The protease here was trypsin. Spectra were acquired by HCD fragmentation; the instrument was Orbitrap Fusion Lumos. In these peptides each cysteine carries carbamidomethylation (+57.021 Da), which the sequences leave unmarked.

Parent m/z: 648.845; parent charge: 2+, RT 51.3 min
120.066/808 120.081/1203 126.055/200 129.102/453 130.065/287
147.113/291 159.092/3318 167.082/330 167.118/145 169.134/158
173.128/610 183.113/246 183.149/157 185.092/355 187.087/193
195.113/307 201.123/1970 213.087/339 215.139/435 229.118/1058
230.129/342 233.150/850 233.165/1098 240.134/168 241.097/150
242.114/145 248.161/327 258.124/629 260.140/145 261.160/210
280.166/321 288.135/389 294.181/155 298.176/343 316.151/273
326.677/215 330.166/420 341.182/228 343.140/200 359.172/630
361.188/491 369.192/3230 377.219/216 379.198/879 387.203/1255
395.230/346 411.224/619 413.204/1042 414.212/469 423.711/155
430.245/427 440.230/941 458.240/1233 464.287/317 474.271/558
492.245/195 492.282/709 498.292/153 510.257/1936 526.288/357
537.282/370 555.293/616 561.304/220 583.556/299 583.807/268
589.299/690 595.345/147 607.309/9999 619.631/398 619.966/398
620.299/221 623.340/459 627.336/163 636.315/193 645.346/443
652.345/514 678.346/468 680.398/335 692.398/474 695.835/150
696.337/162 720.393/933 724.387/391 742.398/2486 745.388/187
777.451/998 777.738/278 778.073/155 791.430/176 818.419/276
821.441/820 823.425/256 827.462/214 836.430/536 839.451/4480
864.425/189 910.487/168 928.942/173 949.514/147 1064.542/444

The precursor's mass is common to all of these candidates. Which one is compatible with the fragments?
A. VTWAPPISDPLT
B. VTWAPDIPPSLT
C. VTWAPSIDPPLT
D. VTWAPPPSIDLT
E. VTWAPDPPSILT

D

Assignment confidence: 0.99
Fragment assignments:
120.066  y1
233.150  y2
645.346  y6
742.398  y7
839.451  y8
910.487  y9
201.123  b2
387.203  b3
458.240  b4
555.293  b5
652.345  b6
836.430  b8
949.514  b9
1064.542  b10
215.139  y2-H2O
330.166  y3-H2O
627.336  y6-H2O
724.387  y7-H2O
821.441  y8-H2O
183.113  b2-H2O
369.192  b3-H2O
440.230  b4-H2O
537.282  b5-H2O
818.419  b8-H2O
173.128  a2
430.245  a4
167.082  int PS-H2O
167.118  int PP-CO
185.092  int PS
195.113  int PP
229.118  int ID
230.129  int WA-CO
258.124  int WA
260.140  int TW-CO
280.166  int PSI-H2O
288.135  int TW
298.176  int PSI
316.151  int SID
359.172  int TWA
379.198  int PPPS
395.230  int PPSI
413.204  int PSID
492.282  int PPPSI
510.257  int PPSID
526.288  int PSIDL
607.309  int PPPSID
623.340  int PPSIDL
159.092  immonium W